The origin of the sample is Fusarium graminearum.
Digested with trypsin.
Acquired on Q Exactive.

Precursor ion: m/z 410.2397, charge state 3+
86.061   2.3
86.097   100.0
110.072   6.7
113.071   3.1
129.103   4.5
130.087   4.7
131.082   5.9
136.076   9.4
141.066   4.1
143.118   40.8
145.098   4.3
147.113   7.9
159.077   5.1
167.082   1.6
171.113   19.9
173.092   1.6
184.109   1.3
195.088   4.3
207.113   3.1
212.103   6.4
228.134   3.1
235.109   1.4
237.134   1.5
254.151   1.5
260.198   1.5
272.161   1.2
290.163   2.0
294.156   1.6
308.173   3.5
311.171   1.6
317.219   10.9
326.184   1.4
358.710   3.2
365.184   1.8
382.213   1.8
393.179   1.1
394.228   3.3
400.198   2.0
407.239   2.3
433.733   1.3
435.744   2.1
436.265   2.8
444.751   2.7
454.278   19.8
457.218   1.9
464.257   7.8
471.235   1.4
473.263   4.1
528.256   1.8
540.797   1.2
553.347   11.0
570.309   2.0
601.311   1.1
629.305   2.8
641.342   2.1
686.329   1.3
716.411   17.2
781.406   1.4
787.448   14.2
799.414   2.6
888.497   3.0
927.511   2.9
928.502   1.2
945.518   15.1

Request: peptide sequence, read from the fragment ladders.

The precursor sits at m/z 410.2397 with charge 3+, so the neutral mass is 1227.697 Da.

y-ion series, C-terminus onward, starting at 19.018 (water plus a proton):
y1 147.113: +128.095 = K
y2 260.198: +113.085 = L/I
y3 317.219: +57.021 = G
y4 454.278: +137.059 = H
y5 553.347: +99.069 = V
y6 716.411: +163.064 = Y
y7 787.448: +71.037 = A
y8 888.497: +101.049 = T
y9 945.518: +57.021 = G
MH+ minus the last y ion: 283.19 = an unresolved gap

What the steps support is [283.19]GTAYVHGLK; they leave the rest open. Any L could be I.

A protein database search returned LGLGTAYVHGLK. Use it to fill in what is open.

283.19 = LGL (calculated 283.190)
The peptide's calculated mass is 1227.698 Da.

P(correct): 99%
Ions assigned: 86.097 L/I immonium, 110.072 H immonium, 129.103 y1-H2O, 130.087 y1-NH3, 131.082 int(GT-CO), 136.076 Y immonium, 141.066 int(GT-H2O), 143.118 a2, 145.098 int(TA-CO), 147.113 y1, 159.077 int(GT), 171.113 b2, 173.092 int(TA), 195.088 int(HG), 207.113 int(AY-CO), 228.134 int(GLG), 235.109 int(AY), 237.134 int(VH), 254.151 int(LGT-H2O), 260.198 y2, 272.161 int(LGT), 294.156 int(VHG), 308.173 int(HGL), 317.219 y3, 358.710 y6^2+, 393.179 int(GTAY), 394.228 y7^2+, 400.198 int(YVH), 407.239 int(VHGL), 435.744 y8-H2O^2+, 436.265 y4-H2O, 444.751 y8^2+, 454.278 y4, 457.218 int(YVHG), 464.257 y9-H2O^2+, 471.235 int(AYVH), 473.263 y9^2+, 553.347 y5, 716.411 y6, 787.448 y7, 888.497 y8, 927.511 y9-H2O, 945.518 y9